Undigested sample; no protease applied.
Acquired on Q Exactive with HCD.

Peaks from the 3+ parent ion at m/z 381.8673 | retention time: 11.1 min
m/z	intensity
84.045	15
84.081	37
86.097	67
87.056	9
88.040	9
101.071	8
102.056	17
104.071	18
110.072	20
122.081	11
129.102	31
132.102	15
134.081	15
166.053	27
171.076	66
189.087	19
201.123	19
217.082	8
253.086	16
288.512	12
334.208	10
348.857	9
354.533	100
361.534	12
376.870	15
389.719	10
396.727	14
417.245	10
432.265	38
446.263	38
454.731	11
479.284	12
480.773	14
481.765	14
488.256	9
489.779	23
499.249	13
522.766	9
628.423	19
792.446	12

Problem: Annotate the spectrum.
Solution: {"y1+ +M[Oxidation]": 166.053, "y2+ +S": 253.086, "y8++": 522.766, "b6++": 389.719, "b7++ +I": 446.263, "b8++ +S": 489.779, "y2-CH4SO+": 189.087, "b8-H2O++": 480.773, "a2+": 201.123, "imm. E-H2O": 84.045, "imm. K-NH3": 84.081, "imm. L/I": 86.097, "imm. Q": 101.071, "imm. E": 102.056, "imm. H": 110.072}

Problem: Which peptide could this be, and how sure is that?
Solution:
1. VEKRHQISM[Oxidation] | 90%

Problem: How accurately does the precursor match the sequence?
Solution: With a calculated m/z of 381.8695, the error comes to -5.7 ppm.

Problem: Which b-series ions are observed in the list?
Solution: b6, b7 and b8.